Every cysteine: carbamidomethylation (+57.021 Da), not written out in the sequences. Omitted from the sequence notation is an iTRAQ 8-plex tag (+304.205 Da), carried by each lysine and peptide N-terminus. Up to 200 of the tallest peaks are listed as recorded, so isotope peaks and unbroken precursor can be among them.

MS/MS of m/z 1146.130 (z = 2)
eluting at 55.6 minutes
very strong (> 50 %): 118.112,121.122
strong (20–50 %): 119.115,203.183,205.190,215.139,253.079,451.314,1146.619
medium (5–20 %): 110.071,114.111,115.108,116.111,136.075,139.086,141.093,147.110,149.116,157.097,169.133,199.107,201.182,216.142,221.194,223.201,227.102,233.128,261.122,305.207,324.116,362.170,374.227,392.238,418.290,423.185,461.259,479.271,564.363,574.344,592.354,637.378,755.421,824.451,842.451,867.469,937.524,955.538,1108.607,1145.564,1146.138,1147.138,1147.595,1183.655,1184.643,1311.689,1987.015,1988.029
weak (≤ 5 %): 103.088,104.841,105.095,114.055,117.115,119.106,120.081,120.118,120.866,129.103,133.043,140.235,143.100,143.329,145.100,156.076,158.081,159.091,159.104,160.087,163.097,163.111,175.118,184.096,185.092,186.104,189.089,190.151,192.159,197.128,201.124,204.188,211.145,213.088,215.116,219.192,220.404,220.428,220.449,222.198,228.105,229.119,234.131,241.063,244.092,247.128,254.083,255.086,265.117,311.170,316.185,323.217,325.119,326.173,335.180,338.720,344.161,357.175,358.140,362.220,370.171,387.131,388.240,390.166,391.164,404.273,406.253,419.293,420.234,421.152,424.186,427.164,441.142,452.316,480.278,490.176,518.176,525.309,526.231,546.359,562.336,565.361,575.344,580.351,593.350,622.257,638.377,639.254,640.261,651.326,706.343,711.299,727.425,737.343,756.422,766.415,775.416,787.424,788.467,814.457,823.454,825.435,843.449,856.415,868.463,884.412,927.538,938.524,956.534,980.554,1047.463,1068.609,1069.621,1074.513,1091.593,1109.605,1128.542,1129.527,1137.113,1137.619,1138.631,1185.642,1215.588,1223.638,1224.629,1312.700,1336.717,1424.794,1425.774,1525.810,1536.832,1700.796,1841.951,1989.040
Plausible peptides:
  SSLYSILDQLTEGEK | 0.99
Molecular formula: C87[13C]14H167N23[15N]2O34
Cleavages seen: 14 of 14
Specificity: one end was not made by the enzyme
Residues the ladder does not order: none
Matched peaks: 114.111 [reporter], 115.108 [reporter], 116.111 [reporter], 117.115 [reporter], 118.112 [reporter], 119.106 [reporter], 119.115 [reporter], 120.118 [reporter], 121.122 [reporter], 136.075 [imm. Y], 357.175 [internal LDQ], 392.238 [b1], 451.314 [y1], 452.316 [y1 isotope], 461.259 [b2-H2O], 479.271 [b2], 480.278 [b2 isotope], 562.336 [y2-H2O], 564.363 [a3], 574.344 [b3-H2O], 575.344 [b3-H2O isotope], 580.351 [y2], 592.354 [b3], 637.378 [y3], 638.377 [y3 isotope], 727.425 [a4], 755.421 [b4], 756.422 [b4 isotope], 766.415 [y4], 814.457 [a5], 824.451 [b5-H2O], 842.451 [b5], 843.449 [b5 isotope], 867.469 [y5], 927.538 [a6], 937.524 [b6-H2O], 938.524 [b6-H2O isotope], 955.538 [b6], 956.534 [b6 isotope], 980.554 [y6], 1068.609 [b7], 1091.593 [y7-NH3], 1108.607 [y7], 1109.605 [y7 isotope], 1137.113 [p-H2O^2+], 1137.619 [p-NH3^2+], 1183.655 [b8], 1223.638 [y8], 1311.689 [b9], 1312.700 [b9 isotope], 1336.717 [y9], 1424.794 [b10], 1525.810 [b11], 1536.832 [y11]

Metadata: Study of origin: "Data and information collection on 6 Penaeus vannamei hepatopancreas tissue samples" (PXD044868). This one is from Penaeus vannamei. Experimental condition: material: hepatopancreas; treatment: white spot syndrome virus infection; time: 12 h post infection. Protein cleavage by trypsin. Analysis was carried out on Q Exactive HF.